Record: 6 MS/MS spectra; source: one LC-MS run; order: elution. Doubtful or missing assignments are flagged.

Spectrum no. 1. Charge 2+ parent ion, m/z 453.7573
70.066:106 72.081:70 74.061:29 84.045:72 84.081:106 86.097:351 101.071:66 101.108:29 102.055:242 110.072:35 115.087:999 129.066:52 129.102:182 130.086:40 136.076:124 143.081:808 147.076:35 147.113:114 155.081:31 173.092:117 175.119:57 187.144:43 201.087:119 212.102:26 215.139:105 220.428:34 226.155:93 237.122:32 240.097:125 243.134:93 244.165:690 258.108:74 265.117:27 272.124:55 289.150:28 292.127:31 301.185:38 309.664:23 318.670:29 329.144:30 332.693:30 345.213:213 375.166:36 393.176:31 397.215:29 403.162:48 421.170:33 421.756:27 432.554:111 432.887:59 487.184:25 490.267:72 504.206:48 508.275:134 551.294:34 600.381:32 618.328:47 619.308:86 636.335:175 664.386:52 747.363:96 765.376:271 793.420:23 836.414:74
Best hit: IEITM(ox)RK
Conf.: weak
Marked peaks:
- immonium T, 74.061
- immonium E-H2O, 84.045
- immonium K-NH3, 84.081
- immonium L/I, 86.097
- immonium K, 101.108
- immonium E, 102.055
- y(1)-H2O, 129.102
- y(1)-NH3, 130.086
- y(1), 147.113
- a(2), 215.139
- b(2), 243.134
- y(5)^2+, 332.693
- y(6)^2+, 397.215
- p-CH4SO^2+, 421.756
- y(4), 551.294
- y(5)-CH4SO, 600.381
- y(5), 664.386
- y(6), 793.420
Probable co-eluting peptide: AAEQYTPK (2+), giving b(2) 143.081, y(2) 244.165, b(3) 272.124, y(3) 345.213, y(4) 508.275, y(5) 636.335, y(6) 765.376, y(7) 836.414

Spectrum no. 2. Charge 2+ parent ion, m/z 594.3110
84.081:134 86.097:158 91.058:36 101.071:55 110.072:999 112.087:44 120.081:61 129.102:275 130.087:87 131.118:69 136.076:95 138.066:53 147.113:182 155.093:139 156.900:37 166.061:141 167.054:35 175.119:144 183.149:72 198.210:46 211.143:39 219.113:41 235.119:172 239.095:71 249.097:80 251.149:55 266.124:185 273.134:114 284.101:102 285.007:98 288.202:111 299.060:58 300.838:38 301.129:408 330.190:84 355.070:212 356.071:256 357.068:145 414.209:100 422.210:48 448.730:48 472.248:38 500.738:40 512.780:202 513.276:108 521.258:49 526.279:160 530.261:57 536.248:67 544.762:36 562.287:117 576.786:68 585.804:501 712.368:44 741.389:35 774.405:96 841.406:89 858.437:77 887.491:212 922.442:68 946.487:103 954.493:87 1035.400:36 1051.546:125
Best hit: YHLQERVDK
Conf.: weak
Marked peaks:
- immonium K-NH3, 84.081
- immonium L/I, 86.097
- immonium Q, 101.071
- immonium H, 110.072
- immonium R-NH3, 112.087
- y(1)-H2O, 129.102
- y(1)-NH3, 130.087
- immonium Y, 136.076
- y(1), 147.113
- int HL, 251.149
- a(2), 273.134
- b(2), 301.129
- b(3), 414.209
- y(8)^2+, 512.780
- int QERV, 513.276
- b(8)^2+, 521.258
- p-NH3^2+, 585.804
- y(6), 774.405
- y(7), 887.491

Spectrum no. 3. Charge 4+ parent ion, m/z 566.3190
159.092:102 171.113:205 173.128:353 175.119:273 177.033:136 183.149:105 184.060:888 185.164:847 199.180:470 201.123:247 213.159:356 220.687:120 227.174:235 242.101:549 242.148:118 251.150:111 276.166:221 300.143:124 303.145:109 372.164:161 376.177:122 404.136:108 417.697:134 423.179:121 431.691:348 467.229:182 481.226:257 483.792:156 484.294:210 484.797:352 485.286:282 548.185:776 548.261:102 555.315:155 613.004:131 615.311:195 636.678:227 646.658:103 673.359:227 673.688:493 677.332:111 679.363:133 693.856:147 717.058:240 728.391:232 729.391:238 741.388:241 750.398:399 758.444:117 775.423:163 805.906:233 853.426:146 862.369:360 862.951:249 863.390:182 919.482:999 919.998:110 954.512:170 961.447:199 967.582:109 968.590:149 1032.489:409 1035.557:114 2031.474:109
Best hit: ILQALLEKEDESQRLHLAR
Conf.: strong
Marked peaks:
- y(1), 175.119
- a(2), 199.180
- b(2), 227.174
- y(9)^2+, 555.315
- y(15)^3+, 613.004
- y(16)^3+, 636.678
- y(17)^3+, 679.363
- y(18)^3+, 717.058
- y(12)^2+, 741.388
- y(13)^2+, 805.906
- y(16)^2+, 954.512
- b(18)-H2O^2+, 1035.557

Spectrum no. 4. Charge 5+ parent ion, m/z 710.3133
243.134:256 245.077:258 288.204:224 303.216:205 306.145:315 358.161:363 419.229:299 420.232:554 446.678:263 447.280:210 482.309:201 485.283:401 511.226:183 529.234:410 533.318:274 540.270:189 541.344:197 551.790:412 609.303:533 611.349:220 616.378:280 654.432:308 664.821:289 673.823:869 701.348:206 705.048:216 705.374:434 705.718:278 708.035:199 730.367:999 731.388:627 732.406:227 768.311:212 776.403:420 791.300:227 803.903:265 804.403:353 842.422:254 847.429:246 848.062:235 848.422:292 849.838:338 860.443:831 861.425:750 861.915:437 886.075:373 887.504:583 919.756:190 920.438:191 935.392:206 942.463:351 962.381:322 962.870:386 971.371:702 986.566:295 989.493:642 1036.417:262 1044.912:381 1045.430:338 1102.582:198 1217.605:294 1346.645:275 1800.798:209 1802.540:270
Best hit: no reliable match

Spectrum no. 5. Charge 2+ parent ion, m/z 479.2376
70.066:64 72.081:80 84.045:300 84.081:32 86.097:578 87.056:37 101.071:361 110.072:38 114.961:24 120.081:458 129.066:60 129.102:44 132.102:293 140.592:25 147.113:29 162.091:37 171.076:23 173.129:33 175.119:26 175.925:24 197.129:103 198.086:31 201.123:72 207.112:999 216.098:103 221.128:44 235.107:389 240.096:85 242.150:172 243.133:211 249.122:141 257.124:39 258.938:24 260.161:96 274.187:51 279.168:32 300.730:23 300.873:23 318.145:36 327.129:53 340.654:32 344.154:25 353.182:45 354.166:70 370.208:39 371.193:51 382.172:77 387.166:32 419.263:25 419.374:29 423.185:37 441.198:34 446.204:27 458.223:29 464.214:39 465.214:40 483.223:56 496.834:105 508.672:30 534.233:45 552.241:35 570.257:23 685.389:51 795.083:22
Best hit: SFFTSQQL
Conf.: strong
Marked peaks:
- immonium Q-NH3, 84.045
- immonium L/I, 86.097
- immonium Q, 101.071
- immonium F, 120.081
- y(1), 132.102
- int SQ-H2O, 198.086
- a(2), 207.112
- int SQ, 216.098
- int FT-CO, 221.128
- b(2), 235.107
- y(2)-H2O, 242.150
- y(2)-NH3, 243.133
- int FT, 249.122
- int QQ, 257.124
- y(2), 260.161
- int SQQ, 344.154
- y(3)-H2O, 370.208
- y(3)-NH3, 371.193
- b(3), 382.172
- y(4)-NH3, 458.223
- int FTSQ, 464.214
- b(4)-H2O, 465.214
- b(4), 483.223
- b(5)-H2O, 552.241
- b(5), 570.257

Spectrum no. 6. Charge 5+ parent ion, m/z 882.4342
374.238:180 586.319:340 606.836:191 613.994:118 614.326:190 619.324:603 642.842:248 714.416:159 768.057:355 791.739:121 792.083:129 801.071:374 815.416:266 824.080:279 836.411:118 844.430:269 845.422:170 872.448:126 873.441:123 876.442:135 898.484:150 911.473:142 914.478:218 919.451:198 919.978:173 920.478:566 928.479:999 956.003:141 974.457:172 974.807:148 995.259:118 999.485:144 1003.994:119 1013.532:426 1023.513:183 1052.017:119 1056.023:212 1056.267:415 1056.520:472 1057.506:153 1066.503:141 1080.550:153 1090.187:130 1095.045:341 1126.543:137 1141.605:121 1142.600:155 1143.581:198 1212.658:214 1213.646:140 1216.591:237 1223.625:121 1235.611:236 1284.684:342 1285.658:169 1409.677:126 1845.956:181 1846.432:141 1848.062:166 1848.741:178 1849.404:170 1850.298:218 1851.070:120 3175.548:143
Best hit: no confident match

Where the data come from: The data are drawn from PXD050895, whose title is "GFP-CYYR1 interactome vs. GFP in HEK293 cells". Biological source: Homo sapiens. Experimental condition: strain: HEK293; material: cell lysate; extract: GFP-Trap affinity pull-down. Digestion: trypsin. Recorded with HCD fragmentation (instrument: Q Exactive HF-X).